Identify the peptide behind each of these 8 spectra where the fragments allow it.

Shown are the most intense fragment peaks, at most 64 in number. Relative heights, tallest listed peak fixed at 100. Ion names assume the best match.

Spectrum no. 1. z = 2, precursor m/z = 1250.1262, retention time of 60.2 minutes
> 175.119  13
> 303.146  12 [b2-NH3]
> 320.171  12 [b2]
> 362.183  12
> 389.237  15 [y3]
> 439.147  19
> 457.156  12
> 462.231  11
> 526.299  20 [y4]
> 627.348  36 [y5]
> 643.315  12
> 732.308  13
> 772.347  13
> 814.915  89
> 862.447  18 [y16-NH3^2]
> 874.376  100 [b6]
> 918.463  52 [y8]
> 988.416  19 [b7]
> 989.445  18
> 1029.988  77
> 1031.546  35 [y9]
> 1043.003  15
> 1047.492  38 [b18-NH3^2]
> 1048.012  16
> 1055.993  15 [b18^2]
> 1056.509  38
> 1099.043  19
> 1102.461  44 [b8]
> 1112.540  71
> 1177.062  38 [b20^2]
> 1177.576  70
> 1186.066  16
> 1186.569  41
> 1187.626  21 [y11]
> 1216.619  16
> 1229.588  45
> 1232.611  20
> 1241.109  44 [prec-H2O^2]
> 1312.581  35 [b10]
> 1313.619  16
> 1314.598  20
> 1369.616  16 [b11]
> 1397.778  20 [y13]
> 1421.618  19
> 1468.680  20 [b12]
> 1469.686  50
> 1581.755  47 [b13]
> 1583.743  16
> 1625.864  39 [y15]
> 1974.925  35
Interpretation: YRYEFDNNPLGVIGSFTHVE[+14.0157]K (prob. 70%)

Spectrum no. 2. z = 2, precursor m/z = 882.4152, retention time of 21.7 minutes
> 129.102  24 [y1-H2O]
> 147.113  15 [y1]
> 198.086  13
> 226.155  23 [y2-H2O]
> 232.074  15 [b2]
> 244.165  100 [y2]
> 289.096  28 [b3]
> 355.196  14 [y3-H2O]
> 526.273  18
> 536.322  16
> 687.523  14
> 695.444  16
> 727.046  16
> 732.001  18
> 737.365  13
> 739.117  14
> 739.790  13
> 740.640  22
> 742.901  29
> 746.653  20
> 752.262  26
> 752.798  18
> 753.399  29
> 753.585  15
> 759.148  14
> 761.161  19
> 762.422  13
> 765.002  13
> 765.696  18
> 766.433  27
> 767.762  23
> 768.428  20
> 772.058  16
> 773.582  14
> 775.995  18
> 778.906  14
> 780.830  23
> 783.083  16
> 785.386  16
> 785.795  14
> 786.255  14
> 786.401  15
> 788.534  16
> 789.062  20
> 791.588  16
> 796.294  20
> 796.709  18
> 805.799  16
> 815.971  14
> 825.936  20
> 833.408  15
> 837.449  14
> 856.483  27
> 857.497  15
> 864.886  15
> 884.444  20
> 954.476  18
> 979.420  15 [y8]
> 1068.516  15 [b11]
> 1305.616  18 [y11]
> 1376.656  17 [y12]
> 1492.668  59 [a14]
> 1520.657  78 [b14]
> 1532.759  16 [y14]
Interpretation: AC[+57.0215]GVAGVR[+14.0157]PGEYC[+57.0215]EPK (prob. 80%)

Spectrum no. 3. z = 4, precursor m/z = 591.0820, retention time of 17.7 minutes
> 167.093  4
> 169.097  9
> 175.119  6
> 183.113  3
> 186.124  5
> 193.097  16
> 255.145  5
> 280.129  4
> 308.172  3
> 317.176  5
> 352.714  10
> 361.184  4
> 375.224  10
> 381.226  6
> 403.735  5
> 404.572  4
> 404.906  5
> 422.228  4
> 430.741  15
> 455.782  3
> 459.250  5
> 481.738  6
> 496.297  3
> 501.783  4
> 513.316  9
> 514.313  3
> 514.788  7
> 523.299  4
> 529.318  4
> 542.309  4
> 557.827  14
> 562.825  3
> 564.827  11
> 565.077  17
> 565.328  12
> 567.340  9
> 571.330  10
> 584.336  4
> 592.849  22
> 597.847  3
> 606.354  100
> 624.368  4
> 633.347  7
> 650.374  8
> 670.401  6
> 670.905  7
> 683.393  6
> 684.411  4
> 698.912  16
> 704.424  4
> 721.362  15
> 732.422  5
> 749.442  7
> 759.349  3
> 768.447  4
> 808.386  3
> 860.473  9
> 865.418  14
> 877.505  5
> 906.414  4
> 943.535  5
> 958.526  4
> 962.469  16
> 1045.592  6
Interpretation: unidentified

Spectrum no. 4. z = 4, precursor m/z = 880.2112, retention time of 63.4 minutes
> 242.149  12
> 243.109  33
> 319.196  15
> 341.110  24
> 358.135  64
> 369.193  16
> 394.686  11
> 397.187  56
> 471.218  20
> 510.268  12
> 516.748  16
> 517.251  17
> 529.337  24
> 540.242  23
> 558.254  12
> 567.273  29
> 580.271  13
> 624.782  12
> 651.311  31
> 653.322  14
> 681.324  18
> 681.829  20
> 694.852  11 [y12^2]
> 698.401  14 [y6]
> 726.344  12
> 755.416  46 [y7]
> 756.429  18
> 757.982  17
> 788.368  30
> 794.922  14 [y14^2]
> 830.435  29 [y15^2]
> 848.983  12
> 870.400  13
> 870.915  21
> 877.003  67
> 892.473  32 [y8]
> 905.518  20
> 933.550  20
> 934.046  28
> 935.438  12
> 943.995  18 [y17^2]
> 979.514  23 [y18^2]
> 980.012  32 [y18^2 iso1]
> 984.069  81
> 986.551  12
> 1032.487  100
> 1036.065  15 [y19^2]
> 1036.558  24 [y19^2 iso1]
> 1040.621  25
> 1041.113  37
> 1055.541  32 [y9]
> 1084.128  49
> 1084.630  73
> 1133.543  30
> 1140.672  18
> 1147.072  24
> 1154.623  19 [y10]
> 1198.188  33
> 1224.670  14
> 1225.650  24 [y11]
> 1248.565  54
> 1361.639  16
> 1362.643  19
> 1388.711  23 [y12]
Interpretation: EKANSNIC[+57.0215]TSQVLLANIASLYAVYHGPQGLQR isolated at M+2 (prob. 85%)
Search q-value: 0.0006

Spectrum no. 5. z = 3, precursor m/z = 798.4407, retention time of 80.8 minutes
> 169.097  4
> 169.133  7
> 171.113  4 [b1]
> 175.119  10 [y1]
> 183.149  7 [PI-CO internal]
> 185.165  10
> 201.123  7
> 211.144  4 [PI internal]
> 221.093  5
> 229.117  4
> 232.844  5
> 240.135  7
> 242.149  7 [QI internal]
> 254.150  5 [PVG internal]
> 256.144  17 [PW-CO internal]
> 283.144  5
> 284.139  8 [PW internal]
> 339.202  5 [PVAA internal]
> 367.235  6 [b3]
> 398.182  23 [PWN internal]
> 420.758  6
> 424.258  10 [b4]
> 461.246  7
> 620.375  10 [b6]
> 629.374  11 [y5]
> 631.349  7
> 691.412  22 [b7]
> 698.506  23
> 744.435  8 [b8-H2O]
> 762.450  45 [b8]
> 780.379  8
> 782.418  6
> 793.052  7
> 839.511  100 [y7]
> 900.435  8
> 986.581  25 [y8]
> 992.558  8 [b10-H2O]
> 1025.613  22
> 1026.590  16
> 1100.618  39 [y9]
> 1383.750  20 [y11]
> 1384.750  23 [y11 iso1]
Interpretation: [+57.0215]-LPVGPVAAFTPWNFPINQIVR (prob. 70%)

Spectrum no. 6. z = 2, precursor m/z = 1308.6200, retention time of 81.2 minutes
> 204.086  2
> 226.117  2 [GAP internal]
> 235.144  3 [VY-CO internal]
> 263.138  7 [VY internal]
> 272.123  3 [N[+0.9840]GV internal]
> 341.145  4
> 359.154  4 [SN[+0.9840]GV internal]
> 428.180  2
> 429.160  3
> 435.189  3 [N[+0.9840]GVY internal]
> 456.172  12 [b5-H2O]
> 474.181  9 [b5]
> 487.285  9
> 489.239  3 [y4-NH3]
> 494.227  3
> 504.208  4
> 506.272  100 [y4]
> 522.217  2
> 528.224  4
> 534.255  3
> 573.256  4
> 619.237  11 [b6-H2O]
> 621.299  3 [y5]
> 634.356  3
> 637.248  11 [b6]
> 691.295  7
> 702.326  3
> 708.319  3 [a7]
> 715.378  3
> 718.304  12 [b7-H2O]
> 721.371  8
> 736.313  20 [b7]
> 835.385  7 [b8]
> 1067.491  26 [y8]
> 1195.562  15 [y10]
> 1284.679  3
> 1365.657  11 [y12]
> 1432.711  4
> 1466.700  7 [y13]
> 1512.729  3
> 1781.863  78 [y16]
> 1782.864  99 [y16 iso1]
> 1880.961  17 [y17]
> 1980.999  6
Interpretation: DSN[+0.9840]GVYVVPAFTGLGAPYWDPYAR (prob. 85%)
Precursor mass error: -3.0 ppm; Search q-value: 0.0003

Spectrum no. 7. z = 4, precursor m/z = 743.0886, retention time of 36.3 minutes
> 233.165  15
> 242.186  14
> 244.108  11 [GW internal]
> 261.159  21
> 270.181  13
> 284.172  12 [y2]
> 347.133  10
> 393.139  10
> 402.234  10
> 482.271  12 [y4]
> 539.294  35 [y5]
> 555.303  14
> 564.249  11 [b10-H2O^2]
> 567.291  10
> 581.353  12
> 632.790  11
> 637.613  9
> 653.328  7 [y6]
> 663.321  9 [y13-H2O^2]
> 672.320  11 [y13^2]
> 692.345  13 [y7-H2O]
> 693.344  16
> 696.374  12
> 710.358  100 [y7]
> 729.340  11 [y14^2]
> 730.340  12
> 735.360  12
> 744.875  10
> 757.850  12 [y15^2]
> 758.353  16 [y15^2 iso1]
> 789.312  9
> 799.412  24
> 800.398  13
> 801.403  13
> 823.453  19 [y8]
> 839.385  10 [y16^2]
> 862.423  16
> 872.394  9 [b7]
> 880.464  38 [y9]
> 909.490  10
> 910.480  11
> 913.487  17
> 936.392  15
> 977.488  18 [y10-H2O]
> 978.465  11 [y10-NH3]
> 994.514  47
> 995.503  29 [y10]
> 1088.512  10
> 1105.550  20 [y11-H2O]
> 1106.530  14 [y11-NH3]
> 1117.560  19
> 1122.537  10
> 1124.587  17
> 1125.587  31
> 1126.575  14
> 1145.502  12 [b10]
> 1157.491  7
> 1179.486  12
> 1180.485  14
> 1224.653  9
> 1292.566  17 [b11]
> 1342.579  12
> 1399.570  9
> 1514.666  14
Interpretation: LGWSQYHDTGFYGNGYQN[+0.9840]GIGNGPTHK (prob. 95%)
Precursor mass error: +3.0 ppm

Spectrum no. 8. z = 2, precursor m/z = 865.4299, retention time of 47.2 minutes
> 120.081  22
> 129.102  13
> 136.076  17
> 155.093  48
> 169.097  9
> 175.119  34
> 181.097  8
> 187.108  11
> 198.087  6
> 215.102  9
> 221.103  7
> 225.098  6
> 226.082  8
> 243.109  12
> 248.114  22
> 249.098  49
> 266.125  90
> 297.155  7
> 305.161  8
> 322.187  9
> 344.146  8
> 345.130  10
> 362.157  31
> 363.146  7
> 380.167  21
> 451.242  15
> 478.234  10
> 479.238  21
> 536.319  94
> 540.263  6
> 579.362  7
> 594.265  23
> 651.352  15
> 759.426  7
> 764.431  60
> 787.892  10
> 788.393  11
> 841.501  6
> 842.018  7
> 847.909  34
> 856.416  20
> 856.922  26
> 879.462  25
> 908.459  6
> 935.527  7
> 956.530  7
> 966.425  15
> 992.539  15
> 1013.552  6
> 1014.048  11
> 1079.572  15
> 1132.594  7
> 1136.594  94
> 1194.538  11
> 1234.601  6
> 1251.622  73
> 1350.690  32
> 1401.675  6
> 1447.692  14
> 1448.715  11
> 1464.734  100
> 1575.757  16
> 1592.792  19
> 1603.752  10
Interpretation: not identified

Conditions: The protease here was trypsin. Fragmentation: HCD; instrument: Q Exactive HF.